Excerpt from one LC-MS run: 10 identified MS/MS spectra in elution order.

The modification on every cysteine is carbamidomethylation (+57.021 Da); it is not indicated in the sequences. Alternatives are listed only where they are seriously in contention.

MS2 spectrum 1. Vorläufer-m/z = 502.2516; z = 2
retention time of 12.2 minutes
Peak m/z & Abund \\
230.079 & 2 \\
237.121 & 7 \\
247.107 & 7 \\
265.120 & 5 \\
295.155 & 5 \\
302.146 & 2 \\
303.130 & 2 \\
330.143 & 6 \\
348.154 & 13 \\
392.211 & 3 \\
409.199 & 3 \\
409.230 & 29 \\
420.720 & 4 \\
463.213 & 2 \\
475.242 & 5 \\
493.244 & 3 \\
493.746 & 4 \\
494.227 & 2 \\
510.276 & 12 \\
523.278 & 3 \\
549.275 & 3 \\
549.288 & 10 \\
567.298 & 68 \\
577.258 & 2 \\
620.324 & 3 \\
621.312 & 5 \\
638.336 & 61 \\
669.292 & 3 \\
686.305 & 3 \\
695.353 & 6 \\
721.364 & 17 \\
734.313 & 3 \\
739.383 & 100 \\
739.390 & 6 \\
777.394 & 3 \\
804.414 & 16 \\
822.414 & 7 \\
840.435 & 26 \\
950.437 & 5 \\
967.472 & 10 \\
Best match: YTTAGTPHR (99%)
Modifications: none; Theoretical neutral mass: 1002.4883 Da; Precursor mass error: +0.4 ppm; Source protein: Homoserine O-acetyltransferase (CCNA_03309, A0A0H3CCS8); Position in protein: 55-63; Residues whose order the peaks leave open: P7-R9
Peak identities:
| m/z | ion |
|---|---|
| 739.383 | y7 |
| 567.298 | y5 |
| 638.336 | y6 |
| 409.230 | y3 |
| 840.435 | y8 |
| 721.364 | y7-H2O |
| 348.154 | b3-H2O |
| 510.276 | y4 |
| 549.288 | y5-H2O |
| 822.414 | y8-H2O |
| 247.107 | b2-H2O |
| 237.121 | a2 |
| 265.120 | b2 |
| 295.155 | y2-NH3 |
| 621.312 | y6-NH3 |
| 420.720 | y8 2+ |
| 620.324 | y6-H2O |
| 493.244 | precursor-H2O 2+ |
| 577.258 | b6-H2O |
| 494.227 | b5 |

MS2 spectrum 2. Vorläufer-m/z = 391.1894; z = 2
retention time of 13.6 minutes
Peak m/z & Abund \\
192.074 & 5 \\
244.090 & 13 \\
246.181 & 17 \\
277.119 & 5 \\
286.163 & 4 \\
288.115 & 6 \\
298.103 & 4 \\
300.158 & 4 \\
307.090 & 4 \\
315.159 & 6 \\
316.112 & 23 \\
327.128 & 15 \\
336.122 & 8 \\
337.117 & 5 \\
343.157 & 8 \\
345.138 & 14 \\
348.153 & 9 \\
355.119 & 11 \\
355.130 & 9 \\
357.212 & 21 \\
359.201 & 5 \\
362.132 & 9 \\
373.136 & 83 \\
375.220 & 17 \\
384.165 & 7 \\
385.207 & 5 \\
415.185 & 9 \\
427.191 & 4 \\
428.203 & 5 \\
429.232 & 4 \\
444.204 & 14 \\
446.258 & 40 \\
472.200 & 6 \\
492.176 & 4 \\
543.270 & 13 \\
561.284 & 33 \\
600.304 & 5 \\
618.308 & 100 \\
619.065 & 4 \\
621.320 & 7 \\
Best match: YGDAEVK (99%)
Modifications: none; Theoretical neutral mass: 780.3654 Da; Precursor mass error: -1.5 ppm; Source protein: TonB-dependent outer membrane receptor (CCNA_01738, A0A0H3C848); Position in protein: 257-263; Residues whose order the peaks leave open: V6-K7
Peak identities:
| m/z | ion |
|---|---|
| 618.308 | y6 |
| 373.136 | int. GDAE |
| 446.258 | y4 |
| 561.284 | y5 |
| 316.112 | int. DAE |
| 357.212 | y3-H2O |
| 375.220 | y3 |
| 246.181 | y2 |
| 244.090 | int. GDA |
| 543.270 | y5-H2O |
| 336.122 | b3 |
| 600.304 | y6-H2O |
| 298.103 | int. DAE-H2O |
| 429.232 | y4-NH3 |

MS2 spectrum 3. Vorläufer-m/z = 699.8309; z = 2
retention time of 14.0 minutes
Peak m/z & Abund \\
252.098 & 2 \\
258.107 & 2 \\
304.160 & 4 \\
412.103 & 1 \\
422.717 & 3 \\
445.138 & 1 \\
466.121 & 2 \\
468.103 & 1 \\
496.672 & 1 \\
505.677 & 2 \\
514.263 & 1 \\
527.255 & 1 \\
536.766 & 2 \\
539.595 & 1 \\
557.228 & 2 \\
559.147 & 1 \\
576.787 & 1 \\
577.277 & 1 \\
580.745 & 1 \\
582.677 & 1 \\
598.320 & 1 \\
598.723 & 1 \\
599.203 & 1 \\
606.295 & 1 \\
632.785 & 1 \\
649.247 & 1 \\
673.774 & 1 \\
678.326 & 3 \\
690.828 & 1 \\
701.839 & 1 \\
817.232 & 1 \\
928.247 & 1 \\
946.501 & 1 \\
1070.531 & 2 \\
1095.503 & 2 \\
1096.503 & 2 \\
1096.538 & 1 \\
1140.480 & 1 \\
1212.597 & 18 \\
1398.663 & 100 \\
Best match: ADAAPETPARDER (90%)
Modifications: none; Theoretical neutral mass: 1397.6535 Da; Precursor mass error: -4.5 ppm; Source protein: DegP/HtrA-family serine protease (CCNA_01341, A0A0H3C696); Position in protein: 366-378; Residues whose order the peaks leave open: A1-D2, P5-E6, T7-D11, E12-R13
Peak identities:
| m/z | ion |
|---|---|
| 1398.663 | precursor |
| 1212.597 | y11 |
| 304.160 | y2 |
| 422.717 | y7 2+ |
| 1096.503 | b11 M+1 |
| 1070.531 | y9 |
| 1095.503 | b11 |
| 258.107 | b3 |
| 690.828 | precursor-H2O 2+ |
| 527.255 | y9-NH3 2+ |

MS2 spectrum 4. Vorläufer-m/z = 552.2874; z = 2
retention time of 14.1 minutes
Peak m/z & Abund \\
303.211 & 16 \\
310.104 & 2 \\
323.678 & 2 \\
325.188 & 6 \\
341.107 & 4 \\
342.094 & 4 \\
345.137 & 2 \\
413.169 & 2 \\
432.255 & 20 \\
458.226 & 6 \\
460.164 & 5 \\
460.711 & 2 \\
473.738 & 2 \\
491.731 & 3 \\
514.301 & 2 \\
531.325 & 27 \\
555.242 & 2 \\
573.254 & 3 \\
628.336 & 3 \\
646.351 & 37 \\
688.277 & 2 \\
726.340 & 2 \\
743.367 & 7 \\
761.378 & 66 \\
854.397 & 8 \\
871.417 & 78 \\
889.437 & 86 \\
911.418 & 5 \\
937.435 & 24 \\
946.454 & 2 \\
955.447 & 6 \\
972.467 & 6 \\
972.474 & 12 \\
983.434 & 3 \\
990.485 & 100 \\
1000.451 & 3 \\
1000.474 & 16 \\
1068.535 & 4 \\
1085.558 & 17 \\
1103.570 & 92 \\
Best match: LTQDDVEKR (99%)
Modifications: none; Theoretical neutral mass: 1102.5619 Da; Precursor mass error: -1.5 ppm; Source protein: Multifunctional fatty acid oxidation complex subunit alpha FadJ (fadJ, A0A0H3CEI3); Position in protein: 360-368; Residues whose order the peaks leave open: K8-R9
Peak identities:
| m/z | ion |
|---|---|
| 990.485 | y8 |
| 1103.570 | precursor |
| 889.437 | y7 |
| 761.378 | y6 |
| 646.351 | y5 |
| 531.325 | y4 |
| 432.255 | y3 |
| 303.211 | y2 |
| 972.474 | y8-H2O |
| 743.367 | y6-H2O |
| 458.226 | b4 |
| 325.188 | b3-H2O |
| 460.164 | int. TQDD |
| 628.336 | y5-H2O |
| 573.254 | b5 |
| 514.301 | y4-NH3 |
| 323.678 | y5 2+ |
| 555.242 | b5-H2O |

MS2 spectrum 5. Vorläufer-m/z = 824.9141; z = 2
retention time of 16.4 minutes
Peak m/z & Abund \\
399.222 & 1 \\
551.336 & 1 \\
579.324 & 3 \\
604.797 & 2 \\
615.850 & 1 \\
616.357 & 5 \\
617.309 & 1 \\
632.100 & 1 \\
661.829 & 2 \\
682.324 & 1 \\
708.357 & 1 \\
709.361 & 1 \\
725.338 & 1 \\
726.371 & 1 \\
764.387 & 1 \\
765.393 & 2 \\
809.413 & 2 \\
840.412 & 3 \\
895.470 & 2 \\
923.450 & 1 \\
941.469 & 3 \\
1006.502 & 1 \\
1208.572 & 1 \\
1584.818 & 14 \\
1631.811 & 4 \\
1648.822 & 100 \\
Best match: AKELHETNPM(+15.99)LGHR (90%)
Modifications: oxidation on M10; Theoretical neutral mass: 1647.8151 Da; Precursor mass error: -0.9 ppm; Source protein: Pyruvate, phosphate dikinase (CCNA_01538, A0A0H3C7L8); Position in protein: 672-685; Residues whose order the peaks leave open: A1-K2, E3-H5, P9-R14
Peak identities:
| m/z | ion |
|---|---|
| 1648.822 | precursor |
| 941.469 | y8 |
| 579.324 | b5 |
| 840.412 | y7 |
| 809.413 | b7 |
| 725.338 | y12 2+ |
| 708.357 | b6 |
| 923.450 | b8 |
| 726.371 | y6 |
| 1006.502 | y9-CH4SO |

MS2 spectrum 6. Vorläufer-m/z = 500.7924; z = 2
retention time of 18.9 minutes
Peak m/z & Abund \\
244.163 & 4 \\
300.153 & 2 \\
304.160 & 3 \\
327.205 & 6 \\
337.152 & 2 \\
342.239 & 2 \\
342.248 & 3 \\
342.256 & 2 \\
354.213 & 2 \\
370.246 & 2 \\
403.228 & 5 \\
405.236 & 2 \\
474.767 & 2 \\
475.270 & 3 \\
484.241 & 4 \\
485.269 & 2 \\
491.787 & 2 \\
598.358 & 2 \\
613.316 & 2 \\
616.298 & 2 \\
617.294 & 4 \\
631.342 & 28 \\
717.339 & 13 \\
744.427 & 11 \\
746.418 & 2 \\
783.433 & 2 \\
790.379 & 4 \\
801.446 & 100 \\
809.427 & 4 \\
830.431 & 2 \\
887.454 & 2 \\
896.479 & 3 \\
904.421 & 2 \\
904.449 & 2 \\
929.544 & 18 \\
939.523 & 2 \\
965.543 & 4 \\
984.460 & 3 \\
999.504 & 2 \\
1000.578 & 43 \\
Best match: AKGIEVVER (99%)
Modifications: none; Theoretical neutral mass: 999.5713 Da; Precursor mass error: -1.0 ppm; Source protein: Branched-chain-amino-acid aminotransferase (ilvE, A0A0H3CB77); Position in protein: 230-238; Residues whose order the peaks leave open: E5-V6, E8-R9
Peak identities:
| m/z | ion |
|---|---|
| 801.446 | y7 |
| 1000.578 | precursor |
| 631.342 | y5 |
| 929.544 | y8 |
| 744.427 | y6 |
| 403.228 | y3 |
| 304.160 | y2 |
| 342.248 | a4 |
| 598.358 | b6 |
| 783.433 | y7-H2O |
| 370.246 | b4 |
| 491.787 | precursor-H2O 2+ |
| 485.269 | y4-NH3 |

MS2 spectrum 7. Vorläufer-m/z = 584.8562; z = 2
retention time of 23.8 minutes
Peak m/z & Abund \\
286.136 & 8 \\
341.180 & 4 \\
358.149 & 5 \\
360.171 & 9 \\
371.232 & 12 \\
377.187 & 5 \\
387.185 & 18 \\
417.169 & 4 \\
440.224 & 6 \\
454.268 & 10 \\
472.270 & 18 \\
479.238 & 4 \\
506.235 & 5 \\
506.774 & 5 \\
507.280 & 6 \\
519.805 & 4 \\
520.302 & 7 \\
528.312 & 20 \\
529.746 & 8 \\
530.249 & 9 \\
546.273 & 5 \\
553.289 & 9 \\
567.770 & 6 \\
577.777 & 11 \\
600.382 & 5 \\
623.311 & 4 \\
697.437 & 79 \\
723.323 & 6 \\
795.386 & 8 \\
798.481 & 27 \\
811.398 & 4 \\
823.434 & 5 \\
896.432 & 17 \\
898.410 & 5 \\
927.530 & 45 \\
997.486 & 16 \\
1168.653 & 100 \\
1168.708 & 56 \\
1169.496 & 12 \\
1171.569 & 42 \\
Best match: IKETPIVVGGR (99%)
Modifications: none; Theoretical neutral mass: 1167.6976 Da; Precursor mass error: +0.2 ppm; Source protein: Cation/multidrug efflux pump acrB4 (acrB4, A0A0H3C9A9); Position in protein: 243-253; Residues whose order the peaks leave open: I6-R11
Peak identities:
| m/z | ion |
|---|---|
| 697.437 | y7 |
| 1168.708 | precursor |
| 927.530 | y9 |
| 798.481 | y8 |
| 528.312 | y10 2+ |
| 472.270 | b4 |
| 371.232 | b3 |
| 454.268 | b4-H2O |
| 600.382 | y6 |
| 519.805 | y10-NH3 2+ |

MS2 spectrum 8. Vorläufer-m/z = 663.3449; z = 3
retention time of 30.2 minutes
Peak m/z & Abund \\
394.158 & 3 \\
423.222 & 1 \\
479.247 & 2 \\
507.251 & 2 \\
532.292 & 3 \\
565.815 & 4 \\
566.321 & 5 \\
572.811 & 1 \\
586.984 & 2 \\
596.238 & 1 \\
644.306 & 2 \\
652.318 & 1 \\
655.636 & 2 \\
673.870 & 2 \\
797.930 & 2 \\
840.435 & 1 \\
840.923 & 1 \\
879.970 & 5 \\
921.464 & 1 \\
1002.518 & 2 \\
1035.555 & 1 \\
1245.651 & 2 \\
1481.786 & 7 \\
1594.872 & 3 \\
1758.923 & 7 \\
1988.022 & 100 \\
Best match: TEYLHVDAAGRPLSPAYK (90%)
Modifications: none; Theoretical neutral mass: 1987.0163 Da; Precursor mass error: -1.7 ppm; Source protein: Glucoamylase (CCNA_02365, A0A0H3C8W2); Position in protein: 105-122; Residues whose order the peaks leave open: T1-Y3, A8-Y17
Peak identities:
| m/z | ion |
|---|---|
| 1988.022 | precursor |
| 1481.786 | y14 |
| 566.321 | y11 2+ M+1 |
| 565.815 | y11 2+ |
| 1594.872 | y15 |
| 394.158 | b3 |
| 532.292 | y15 3+ |
| 797.930 | y15 2+ |
| 644.306 | b5 |
| 1245.651 | y12 |
| 507.251 | b4 |
| 479.247 | a4 |
| 921.464 | b17 2+ |

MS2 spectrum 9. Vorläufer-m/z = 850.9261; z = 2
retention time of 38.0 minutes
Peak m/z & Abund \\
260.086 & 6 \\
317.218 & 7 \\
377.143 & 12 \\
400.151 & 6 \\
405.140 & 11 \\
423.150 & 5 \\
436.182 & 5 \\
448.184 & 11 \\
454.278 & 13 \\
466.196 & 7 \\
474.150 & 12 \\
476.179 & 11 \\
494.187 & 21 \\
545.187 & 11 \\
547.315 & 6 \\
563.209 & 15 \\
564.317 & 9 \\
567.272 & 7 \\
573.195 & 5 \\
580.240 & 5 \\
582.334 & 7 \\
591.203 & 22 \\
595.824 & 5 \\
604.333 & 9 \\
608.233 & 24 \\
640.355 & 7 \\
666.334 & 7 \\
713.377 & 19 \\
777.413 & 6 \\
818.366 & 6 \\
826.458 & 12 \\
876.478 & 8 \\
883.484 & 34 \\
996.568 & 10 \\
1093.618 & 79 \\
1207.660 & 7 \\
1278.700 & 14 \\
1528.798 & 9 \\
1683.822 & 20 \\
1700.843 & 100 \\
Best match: GDSYANPLGLMQHVAK (99%)
Modifications: none; Theoretical neutral mass: 1699.8352 Da; Precursor mass error: +1.4 ppm; Source protein: Transcription-repair-coupling factor (mfd, A0A0H3C9F5); Position in protein: 1098-1113; Residues whose order the peaks leave open: G1-D2, V14-K16
Peak identities:
| m/z | ion |
|---|---|
| 1700.843 | precursor |
| 1093.618 | y10 |
| 883.484 | y8 |
| 608.233 | b6 |
| 591.203 | b6-NH3 |
| 494.187 | b5 |
| 713.377 | y6 |
| 1278.700 | y12 |
| 454.278 | y4 |
| 826.458 | y7 |
| 476.179 | b5-H2O |
| 405.140 | b4-H2O |
| 996.568 | y9 |
| 604.333 | y11 2+ |
| 1528.798 | y14 |
| 1207.660 | y11 |
| 582.334 | y5 |
| 317.218 | y3 |
| 466.196 | a5 |
| 547.315 | y10 2+ |
| 818.366 | b8 |
| 260.086 | b3 |
| 595.824 | y11-NH3 2+ |
| 436.182 | int. SYAN |
| 580.240 | a6 |
| 423.150 | b4 |

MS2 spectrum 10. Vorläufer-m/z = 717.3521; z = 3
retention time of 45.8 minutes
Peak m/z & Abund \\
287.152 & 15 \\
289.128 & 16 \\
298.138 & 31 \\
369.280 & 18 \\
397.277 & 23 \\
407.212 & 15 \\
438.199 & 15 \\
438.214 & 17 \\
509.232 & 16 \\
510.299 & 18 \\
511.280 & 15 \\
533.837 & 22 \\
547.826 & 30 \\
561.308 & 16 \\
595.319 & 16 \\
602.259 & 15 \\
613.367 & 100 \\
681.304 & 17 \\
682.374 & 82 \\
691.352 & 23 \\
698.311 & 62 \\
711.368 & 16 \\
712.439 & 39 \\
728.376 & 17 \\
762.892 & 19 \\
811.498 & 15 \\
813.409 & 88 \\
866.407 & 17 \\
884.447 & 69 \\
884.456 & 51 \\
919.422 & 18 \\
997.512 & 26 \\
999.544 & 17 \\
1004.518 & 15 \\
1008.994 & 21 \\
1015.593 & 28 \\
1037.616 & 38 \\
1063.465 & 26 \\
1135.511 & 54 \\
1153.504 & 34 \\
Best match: TGSAFYAPAESAIAMATSYLK (90%)
Modifications: none; Theoretical neutral mass: 2149.0402 Da; Precursor mass error: -2.6 ppm; Source protein: Malate dehydrogenase (mdh, B8GVT2); Position in protein: 228-248; Residues whose order the peaks leave open: T1-A7, P8-A9, E10-A12, A16-T17, S18-K21
Peak identities:
| m/z | ion |
|---|---|
| 813.409 | y7 |
| 682.374 | y6 |
| 698.311 | b7 |
| 1135.511 | b12-H2O |
| 884.456 | y8 |
| 1153.504 | b12 |
| 298.138 | int. PAE |
| 510.299 | y4 |
| 866.407 | b9 |
| 407.212 | y7 2+ |

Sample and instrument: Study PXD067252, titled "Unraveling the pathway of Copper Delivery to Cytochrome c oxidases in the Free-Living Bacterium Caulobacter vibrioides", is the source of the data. The biological material was derived from Caulobacter vibrioides NA1000. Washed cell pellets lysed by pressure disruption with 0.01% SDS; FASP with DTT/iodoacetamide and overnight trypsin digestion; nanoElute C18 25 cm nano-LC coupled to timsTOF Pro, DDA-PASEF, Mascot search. Experimental condition: strain: NA1000; material: whole cells. The digest was prepared with trypsin. The peptides were measured on timsTOF Pro.